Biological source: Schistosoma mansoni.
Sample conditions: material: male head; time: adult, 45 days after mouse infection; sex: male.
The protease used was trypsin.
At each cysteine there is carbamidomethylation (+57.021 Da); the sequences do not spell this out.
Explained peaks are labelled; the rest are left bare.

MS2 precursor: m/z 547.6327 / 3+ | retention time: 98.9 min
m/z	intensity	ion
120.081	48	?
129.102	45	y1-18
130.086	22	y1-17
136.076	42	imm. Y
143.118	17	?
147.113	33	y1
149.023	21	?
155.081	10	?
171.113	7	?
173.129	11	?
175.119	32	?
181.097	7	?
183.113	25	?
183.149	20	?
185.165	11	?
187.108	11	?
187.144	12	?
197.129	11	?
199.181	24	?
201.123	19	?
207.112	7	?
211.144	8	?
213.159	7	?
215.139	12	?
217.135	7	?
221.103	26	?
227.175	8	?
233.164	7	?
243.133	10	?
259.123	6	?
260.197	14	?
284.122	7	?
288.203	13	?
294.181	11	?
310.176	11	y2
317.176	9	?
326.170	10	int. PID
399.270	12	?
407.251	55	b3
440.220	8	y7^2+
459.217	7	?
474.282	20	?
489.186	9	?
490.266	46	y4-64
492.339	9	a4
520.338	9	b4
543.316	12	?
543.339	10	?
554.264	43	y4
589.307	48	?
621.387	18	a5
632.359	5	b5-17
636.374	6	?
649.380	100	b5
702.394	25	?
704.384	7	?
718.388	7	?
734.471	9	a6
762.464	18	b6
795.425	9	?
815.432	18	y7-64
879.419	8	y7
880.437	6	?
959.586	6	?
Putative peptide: RLHIEIPIDPM[+15.9949]YK
How sure: firm
Modified residues: oxidation on M11 | Chemical formula: C75H121N19O20S | Monoisotopic mass: 1639.8756 Da | Intensity explained: 45% | Protein match: SHSP domain-containing protein (A0A5K4F2Q3) | Organism: Schistosoma mansoni | Measured neutral mass: 1639.876 Da | Residues whose order the peaks leave open: R1-H3, P7-D9, P10-M11